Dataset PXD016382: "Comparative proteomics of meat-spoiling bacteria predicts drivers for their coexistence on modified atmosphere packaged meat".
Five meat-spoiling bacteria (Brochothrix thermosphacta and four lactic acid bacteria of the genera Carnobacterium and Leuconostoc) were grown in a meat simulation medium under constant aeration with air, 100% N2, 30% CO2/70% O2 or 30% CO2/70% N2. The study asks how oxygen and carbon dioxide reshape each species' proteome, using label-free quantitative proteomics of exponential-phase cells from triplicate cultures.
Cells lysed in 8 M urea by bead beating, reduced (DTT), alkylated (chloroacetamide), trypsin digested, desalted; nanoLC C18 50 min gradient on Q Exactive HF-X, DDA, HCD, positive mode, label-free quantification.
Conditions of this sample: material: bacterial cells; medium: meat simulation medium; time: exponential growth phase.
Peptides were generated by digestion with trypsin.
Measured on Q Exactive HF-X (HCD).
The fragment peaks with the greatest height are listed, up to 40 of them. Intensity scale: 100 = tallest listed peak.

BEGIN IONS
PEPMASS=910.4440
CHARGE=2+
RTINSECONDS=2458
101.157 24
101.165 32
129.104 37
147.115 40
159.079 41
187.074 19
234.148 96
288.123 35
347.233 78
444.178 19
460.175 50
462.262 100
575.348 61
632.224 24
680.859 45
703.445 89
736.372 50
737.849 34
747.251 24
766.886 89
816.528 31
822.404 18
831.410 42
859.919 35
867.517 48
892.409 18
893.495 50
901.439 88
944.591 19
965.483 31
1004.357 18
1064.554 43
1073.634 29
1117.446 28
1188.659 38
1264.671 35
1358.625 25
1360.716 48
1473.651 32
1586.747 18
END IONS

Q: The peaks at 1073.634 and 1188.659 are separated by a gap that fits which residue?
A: The step is 115.025; aspartate (D) has residue mass 115.027 and matches it.

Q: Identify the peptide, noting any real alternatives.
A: TGEGDGDDEQIKIDLSK (confidence 99%)

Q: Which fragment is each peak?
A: 129.104 y1-H2O, 147.115 y1, 159.079 b2, 187.074 int. GE, 234.148 y2, 288.123 b3, 347.233 y3, 460.175 b5, 462.262 y4, 575.348 y5, 632.224 b7, 680.859 y12++, 703.445 y6, 747.251 b8, 766.886 y14++, 816.528 y7, 822.404 y15-H2O++, 831.410 y15++, 859.919 y16++, 901.439 prec-H2O++, 944.591 y8, 1004.357 b10, 1073.634 y9, 1117.446 b11, 1188.659 y10, 1358.625 b13, 1360.716 y12, 1473.651 b14, 1586.747 b15
Likely also present: ANEEITVVTQPQSYNK (2+, m/z 910.97): 444.178 b4, 736.372 y6, 965.483 y8, 1064.554 y9, 1264.671 y11